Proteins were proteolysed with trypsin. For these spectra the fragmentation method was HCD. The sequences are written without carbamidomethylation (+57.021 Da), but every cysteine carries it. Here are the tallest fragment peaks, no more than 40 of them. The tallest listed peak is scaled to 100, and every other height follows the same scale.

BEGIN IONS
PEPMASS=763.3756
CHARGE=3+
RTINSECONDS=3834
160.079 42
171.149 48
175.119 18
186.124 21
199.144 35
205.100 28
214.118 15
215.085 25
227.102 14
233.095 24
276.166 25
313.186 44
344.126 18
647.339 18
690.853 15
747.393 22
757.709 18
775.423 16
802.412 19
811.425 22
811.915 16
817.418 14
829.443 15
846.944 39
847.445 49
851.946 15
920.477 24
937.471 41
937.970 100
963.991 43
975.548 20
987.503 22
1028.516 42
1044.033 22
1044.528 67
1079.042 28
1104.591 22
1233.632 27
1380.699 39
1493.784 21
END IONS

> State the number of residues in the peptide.
Number of residues: 19.

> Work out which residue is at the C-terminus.
Arginine (R)

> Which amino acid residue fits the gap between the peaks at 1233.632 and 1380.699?
The peaks are 147.067 apart, matching phenylalanine (F) with residue mass 147.068.

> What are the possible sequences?
MTESFAQLFEESLKEIETR (0.99)

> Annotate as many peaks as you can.
y1 at 175.119 | a2 at 205.100 | b2-H2O at 215.085 | b2 at 233.095 | y2 at 276.166 | int(AQL) at 313.186 | b3-H2O at 344.126 | y5 at 647.339 | y11(2+) at 690.853 | y12(2+) at 747.393 | y6 at 775.423 | y13-H2O(2+) at 802.412 | y13(2+) at 811.425 | y14(2+) at 846.944 | y14(2+) 13C at 847.445 | y15(2+) at 920.477 | y16(2+) at 963.991 | y8 at 975.548 | y17(2+) at 1028.516 | y18(2+) at 1079.042 | y9 at 1104.591 | y10 at 1233.632 | y11 at 1380.699 | y12 at 1493.784

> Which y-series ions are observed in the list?
y1, y2, y5, y6, y8, y9, y10, y11, y12, y13, y14, y15, y16, y17 and y18.